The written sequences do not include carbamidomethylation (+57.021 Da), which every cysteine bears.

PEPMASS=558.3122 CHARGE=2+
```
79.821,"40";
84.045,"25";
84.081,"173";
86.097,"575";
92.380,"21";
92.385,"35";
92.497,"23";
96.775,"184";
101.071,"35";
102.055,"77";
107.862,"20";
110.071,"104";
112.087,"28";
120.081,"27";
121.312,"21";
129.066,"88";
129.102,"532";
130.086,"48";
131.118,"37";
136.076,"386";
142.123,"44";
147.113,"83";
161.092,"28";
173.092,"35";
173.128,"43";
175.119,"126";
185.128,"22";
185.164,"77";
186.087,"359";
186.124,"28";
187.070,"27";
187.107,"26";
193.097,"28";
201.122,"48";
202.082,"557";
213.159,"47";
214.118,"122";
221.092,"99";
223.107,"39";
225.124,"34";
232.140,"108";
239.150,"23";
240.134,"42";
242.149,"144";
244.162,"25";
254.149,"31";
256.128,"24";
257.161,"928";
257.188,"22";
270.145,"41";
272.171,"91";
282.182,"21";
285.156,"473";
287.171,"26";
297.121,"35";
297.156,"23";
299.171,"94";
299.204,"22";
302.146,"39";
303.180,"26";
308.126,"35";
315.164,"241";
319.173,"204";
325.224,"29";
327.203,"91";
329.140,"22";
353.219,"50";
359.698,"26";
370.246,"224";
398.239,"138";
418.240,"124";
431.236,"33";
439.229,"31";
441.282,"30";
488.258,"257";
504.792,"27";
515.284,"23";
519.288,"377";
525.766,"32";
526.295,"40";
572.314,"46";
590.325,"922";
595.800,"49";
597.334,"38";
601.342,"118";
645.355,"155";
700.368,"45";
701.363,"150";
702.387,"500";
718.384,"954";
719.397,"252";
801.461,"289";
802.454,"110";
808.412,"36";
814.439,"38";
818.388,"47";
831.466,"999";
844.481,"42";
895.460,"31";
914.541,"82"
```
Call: SNLVTLGQQR
Confidence: 0.50
Competing matches: SNIVTLGQQR, 0.50
Leucine and isoleucine cannot be told apart here.
Observed mass: 1114.610 Da
Fragment annotation (best match): 175.12 (y1 +R), 303.18 (y2 +Q), 431.24 (y3 +Q), 488.26 (y4 +G), 601.34 (y5 +L), 702.39 (y6 +T), 801.46 (y7 +V), 914.54 (y8 +L), 202.08 (b2 +SN), 315.16 (b3 +L), 515.28 (b5 +VT), 297.16 (b3-H2O), 287.17 (a3), 299.17 (internal-LGQ), 327.20 (internal-NLV), 84.05 (imm. Q-NH3), 86.10 (imm. L/I), 101.07 (imm. Q), 112.09 (imm. R-NH3)

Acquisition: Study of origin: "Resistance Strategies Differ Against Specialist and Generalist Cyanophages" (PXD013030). Sample details: organism: Synechococcus; treatment: cyanophage infection. Digestion of the proteins employed trypsin. Fragmentation: HCD; instrument: Q Exactive.